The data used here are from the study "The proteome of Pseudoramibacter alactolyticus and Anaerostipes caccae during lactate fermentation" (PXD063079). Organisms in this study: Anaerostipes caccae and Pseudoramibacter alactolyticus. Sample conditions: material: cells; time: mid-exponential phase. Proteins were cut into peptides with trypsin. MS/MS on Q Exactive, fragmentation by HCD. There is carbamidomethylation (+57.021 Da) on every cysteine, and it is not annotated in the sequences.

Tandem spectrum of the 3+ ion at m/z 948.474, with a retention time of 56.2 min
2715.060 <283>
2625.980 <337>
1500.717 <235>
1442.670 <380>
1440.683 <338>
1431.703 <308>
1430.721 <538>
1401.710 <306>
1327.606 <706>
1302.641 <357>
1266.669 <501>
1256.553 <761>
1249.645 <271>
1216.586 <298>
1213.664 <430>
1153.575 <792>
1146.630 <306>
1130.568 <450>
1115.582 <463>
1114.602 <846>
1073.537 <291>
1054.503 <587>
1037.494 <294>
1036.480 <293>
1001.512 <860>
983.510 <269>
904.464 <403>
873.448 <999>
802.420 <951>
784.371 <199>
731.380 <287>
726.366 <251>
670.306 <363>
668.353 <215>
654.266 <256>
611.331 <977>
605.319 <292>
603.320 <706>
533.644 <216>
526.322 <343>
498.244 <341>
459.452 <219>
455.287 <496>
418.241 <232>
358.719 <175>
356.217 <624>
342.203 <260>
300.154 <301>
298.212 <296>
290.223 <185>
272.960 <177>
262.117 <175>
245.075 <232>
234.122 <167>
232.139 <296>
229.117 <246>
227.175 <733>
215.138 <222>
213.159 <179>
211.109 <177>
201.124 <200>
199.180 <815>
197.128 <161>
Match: AGIKPEDVDEVLM[Oxidation]GCVLQAAQGQSVGR [confident]
Modified residues: oxidation on M13
Explained intensity: 38%
Bond coverage: 13 of 26
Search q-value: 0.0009
Taxon: Pseudoramibacter alactolyticus
Stretches of unproven order: A1-E10, G14-C15, G22-Q23, S24-V25, G26-R27
Peak identities:
2715.060 <283> <unknown>
2625.980 <337> <unknown>
1500.717 <235> <unknown>
1442.670 <380> <unknown>
1440.683 <338> <unknown>
1431.703 <308> <unknown>
1430.721 <538> <y14+>
1401.710 <306> <unknown>
1327.606 <706> <unknown>
1302.641 <357> <unknown>
1266.669 <501> <b12+>
1256.553 <761> <unknown>
1249.645 <271> <b12-NH3+>
1216.586 <298> <unknown>
1213.664 <430> <y12+>
1153.575 <792> <b11+>
1146.630 <306> <unknown>
1130.568 <450> <unknown>
1115.582 <463> <unknown>
1114.602 <846> <y11+>
1073.537 <291> <unknown>
1054.503 <587> <b10+>
1037.494 <294> <b10-NH3+>
1036.480 <293> <b10-H2O+>
1001.512 <860> <y10+>
983.510 <269> <y10-H2O+>
904.464 <403> <unknown>
873.448 <999> <y9+>
802.420 <951> <y8+>
784.371 <199> <unknown>
731.380 <287> <y7+>
726.366 <251> <unknown>
670.306 <363> <unknown>
668.353 <215> <unknown>
654.266 <256> <unknown>
611.331 <977> <unknown>
605.319 <292> <unknown>
603.320 <706> <y6+>
533.644 <216> <unknown>
526.322 <343> <unknown>
498.244 <341> <unknown>
459.452 <219> <unknown>
455.287 <496> <unknown>
418.241 <232> <y4+>
358.719 <175> <unknown>
356.217 <624> <unknown>
342.203 <260> <internal EVL>
300.154 <301> <unknown>
298.212 <296> <unknown>
290.223 <185> <unknown>
272.960 <177> <unknown>
262.117 <175> <unknown>
245.075 <232> <unknown>
234.122 <167> <unknown>
232.139 <296> <y2+>
229.117 <246> <unknown>
227.175 <733> <unknown>
215.138 <222> <unknown>
213.159 <179> <unknown>
211.109 <177> <unknown>
201.124 <200> <unknown>
199.180 <815> <unknown>
197.128 <161> <unknown>